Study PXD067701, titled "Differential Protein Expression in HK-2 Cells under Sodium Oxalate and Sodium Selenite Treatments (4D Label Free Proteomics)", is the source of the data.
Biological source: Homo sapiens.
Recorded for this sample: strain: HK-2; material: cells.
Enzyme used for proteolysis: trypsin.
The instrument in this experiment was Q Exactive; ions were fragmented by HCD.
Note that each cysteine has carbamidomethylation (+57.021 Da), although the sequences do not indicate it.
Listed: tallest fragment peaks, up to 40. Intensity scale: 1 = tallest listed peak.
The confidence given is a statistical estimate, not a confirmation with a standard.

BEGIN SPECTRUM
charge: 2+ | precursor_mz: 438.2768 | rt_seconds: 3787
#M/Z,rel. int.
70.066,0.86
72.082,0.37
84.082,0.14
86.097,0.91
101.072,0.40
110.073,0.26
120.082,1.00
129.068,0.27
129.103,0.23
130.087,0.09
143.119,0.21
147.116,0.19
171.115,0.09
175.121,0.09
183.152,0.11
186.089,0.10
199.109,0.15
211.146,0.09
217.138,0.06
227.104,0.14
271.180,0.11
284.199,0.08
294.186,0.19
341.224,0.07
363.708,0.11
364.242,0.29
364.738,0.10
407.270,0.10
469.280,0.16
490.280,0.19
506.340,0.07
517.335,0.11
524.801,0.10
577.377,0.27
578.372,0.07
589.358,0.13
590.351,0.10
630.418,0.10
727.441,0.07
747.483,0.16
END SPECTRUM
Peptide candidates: {"GAGIAVLFK": "99%"}
PTMs: none; Formula: C42H70N10O10; Mass error: +13.0 ppm; Bond coverage: 7 of 8; Protein match: ADP-ribose glycohydrolase OARD1 (OARD1, Q9Y530); Protein positions: 41-49; Organism: Homo sapiens; Measured neutral mass: 874.539 Da
Interpreted peaks:
ion	m/z
y1 +K	147.116
y2 +F	294.186
y3 +L	407.270
y4 +V	506.340
y5 +A	577.377
y7 +GI	747.483
b2 +GA	129.068
b3 +G	186.089
b6 +IAV	469.280
y1-H2O	129.103
y1-NH3	130.087
a2	101.072
GI-CO internal	143.119
GI internal	171.115
IAV internal	284.199
GIAV internal	341.224
V immonium	72.082
K-NH3 immonium	84.082
L/I immonium	86.097
F immonium	120.082